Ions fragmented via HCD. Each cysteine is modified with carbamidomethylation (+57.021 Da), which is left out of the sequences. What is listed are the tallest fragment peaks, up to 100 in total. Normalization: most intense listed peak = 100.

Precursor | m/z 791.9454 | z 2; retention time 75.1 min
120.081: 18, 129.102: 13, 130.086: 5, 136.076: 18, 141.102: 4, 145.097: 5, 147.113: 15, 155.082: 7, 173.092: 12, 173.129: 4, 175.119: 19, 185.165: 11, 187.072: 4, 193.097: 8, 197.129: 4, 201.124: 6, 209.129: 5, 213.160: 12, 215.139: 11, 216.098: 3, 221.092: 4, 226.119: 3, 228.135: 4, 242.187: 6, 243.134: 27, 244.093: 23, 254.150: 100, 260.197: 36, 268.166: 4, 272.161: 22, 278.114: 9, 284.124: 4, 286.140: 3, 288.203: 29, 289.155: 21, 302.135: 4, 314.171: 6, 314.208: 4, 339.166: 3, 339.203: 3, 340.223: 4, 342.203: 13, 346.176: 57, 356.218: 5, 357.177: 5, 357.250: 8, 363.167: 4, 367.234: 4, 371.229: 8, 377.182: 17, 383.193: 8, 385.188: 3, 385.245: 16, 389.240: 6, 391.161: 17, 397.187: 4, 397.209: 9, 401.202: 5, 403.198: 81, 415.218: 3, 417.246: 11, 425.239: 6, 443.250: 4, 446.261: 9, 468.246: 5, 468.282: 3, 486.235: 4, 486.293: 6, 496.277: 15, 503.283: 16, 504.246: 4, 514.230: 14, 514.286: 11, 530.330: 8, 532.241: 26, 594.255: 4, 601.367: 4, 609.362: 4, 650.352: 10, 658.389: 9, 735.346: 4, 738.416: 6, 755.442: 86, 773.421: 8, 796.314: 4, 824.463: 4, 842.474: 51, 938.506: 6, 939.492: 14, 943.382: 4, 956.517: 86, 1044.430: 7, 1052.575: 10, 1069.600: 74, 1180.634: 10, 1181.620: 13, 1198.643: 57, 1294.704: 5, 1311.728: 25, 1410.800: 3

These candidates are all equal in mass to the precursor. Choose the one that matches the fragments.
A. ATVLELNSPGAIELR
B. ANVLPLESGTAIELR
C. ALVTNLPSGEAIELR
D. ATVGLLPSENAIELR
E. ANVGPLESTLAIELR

Candidate A: ATVLELNSPGAIELR.

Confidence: near certain
Annotation: b(3)-H2O = 254.150; y(9) = 956.517; y(7) = 755.442; y(10) = 1069.600; y(11) = 1198.643; y(8) = 842.474; y(2) = 288.203; internal LE = 243.134; y(12) = 1311.728; b(3) = 272.161; y(1) = 175.119; b(4) = 385.245; b(5)-H2O = 496.277; y(9)-NH3 = 939.492; internal VLE = 342.203; y(11)-NH3 = 1181.620; b(2) = 173.092; internal VL = 213.160; internal VL-CO = 185.165; b(5) = 514.286; internal LE-CO = 215.139; y(3) = 417.246; y(10)-NH3 = 1052.575; y(11)-H2O = 1180.634; y(6) = 658.389; y(4) = 530.330; a(4) = 357.250; b(2)-H2O = 155.082; internal TV = 201.124; a(5) = 486.293; y(9)-H2O = 938.506; internal AIE = 314.171; y(7)-NH3 = 738.416; internal LEL = 356.218; y(12)-NH3 = 1294.704; internal PGAIE = 468.246; internal ELN = 357.177; a(2) = 145.097; b(4)-H2O = 367.234; internal TVL = 314.208; y(8)-H2O = 824.463; internal TVLE = 443.250; internal LN = 228.135; internal TV-CO = 173.129; b(6)-H2O = 609.362; y(5) = 601.367; y(13) = 1410.800; internal PGAI = 339.203; internal PGA = 226.119; internal ELN-H2O = 339.166